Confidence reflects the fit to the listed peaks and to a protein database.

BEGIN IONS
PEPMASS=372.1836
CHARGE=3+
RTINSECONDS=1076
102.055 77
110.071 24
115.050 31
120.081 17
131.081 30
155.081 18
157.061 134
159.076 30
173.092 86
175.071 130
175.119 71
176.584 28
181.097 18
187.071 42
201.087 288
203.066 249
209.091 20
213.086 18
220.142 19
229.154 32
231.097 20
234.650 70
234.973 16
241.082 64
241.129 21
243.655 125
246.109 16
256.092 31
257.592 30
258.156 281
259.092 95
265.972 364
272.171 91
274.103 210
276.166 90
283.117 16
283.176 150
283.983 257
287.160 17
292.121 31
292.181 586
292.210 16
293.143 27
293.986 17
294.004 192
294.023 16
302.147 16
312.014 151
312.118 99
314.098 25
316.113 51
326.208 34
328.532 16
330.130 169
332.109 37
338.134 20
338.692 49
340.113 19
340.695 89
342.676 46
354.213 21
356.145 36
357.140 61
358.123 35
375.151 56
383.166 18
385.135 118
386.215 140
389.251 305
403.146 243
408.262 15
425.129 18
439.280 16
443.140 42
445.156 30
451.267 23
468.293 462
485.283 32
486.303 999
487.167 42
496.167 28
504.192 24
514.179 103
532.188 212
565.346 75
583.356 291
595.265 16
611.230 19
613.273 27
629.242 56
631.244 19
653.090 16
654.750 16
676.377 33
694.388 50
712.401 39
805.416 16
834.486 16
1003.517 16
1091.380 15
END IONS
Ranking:
- SDAEEPPLTR (prob. 99%)
Modified residues: none
Chemical formula: C46H75N13O19
Precursor mass error: -1.1 ppm
Precursor neutral mass: 1113.529 Da
Stretches of unproven order: S1-D2
Peak assignments: 175.119 is y1, 276.166 is y2, 389.251 is y3, 486.303 is y4, 243.655 is y4^2, 583.356 is y5, 292.181 is y5^2, 712.401 is y6, 203.066 is b2, 274.103 is b3, 403.146 is b4, 532.188 is b5, 629.242 is b6, 258.156 is y2-18, 468.293 is y4-18, 234.650 is y4-18^2, 565.346 is y5-18, 283.176 is y5-18^2, 694.388 is y6-18, 256.092 is b3-18, 385.135 is b4-18, 514.179 is b5-18, 611.230 is b6-18, 175.071 is a2, 246.109 is a3, 375.151 is a4, 504.192 is a5, 159.076 is internal-DA-28, 173.092 is internal-AE-28, 187.071 is internal-DA, 201.087 is internal-AE, 231.097 is internal-EE-28, 241.082 is internal-EE-18, 259.092 is internal-EE, 312.118 is internal-AEE-18, 316.113 is internal-DAE, 330.130 is internal-AEE, 338.134 is internal-EEP-18, 356.145 is internal-EEP, 445.156 is internal-DAEE, 102.055 is imm(E)

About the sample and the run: Sample conditions: run type: standard. Ion dissociation was performed by HCD. No biological sample was used; the peptides were synthesised.